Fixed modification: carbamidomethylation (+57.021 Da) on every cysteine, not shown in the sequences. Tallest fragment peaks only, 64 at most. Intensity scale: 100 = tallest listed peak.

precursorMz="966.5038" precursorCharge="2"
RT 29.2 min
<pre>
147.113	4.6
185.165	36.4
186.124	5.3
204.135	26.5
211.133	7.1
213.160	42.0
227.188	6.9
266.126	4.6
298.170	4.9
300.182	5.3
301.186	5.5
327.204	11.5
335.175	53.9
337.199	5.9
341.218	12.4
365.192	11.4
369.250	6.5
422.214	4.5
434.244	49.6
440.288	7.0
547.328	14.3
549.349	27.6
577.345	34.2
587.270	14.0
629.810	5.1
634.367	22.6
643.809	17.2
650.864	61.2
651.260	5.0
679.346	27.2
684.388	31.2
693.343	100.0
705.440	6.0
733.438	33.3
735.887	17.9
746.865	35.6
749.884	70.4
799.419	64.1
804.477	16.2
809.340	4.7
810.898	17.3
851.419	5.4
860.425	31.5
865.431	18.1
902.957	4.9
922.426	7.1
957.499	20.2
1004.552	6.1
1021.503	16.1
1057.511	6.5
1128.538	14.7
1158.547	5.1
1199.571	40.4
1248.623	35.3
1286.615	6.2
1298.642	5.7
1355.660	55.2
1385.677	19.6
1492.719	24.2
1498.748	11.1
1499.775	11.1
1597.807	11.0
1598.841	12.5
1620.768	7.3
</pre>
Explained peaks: 147.11 = y1; 204.14 = y2; 335.18 = y3; 434.24 = y4; 547.33 = y5; 684.39 = y6; 799.42 = y7; 1057.51 = y9; 1128.54 = y10; 1199.57 = y11; 1298.64 = y12; 1355.66 = y13; 1492.72 = y14; 746.87 = y14²⁺; 1620.77 = y16; 810.90 = y16²⁺; 860.43 = y17²⁺; 213.16 = b2; 369.25 = b4; 440.29 = b5; 577.35 = b6; 634.37 = b7; 733.44 = b8; 804.48 = b9; 1004.55 = b11; 1248.62 = b13; 1385.68 = b14; 693.34 = b14²⁺; 1498.75 = b15; 749.88 = b15²⁺; 186.12 = y2-H2O; 851.42 = y17-H2O²⁺; 185.17 = a2; 549.35 = a6; 705.44 = a8; 957.50 = p-H2O²⁺; 266.13 = internal GAH; 341.22 = internal IVGA; 365.19 = internal VGAH
Top candidate: VIVGAHGVAAEEDHLVMGK (almost certain)
Chemical formula: C84H138N24O26S | Calculated mass: 1930.9935 Da | Explained intensity: 77% | Species: Myxococcus xanthus | Measured neutral mass: 1930.993 Da

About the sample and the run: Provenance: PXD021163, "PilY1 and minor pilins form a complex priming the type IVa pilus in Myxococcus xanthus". The sample was obtained from Myxococcus xanthus DK 1622. Sample details: strain: DK1622 derivative. Enzyme: trypsin. The instrument was Q Exactive.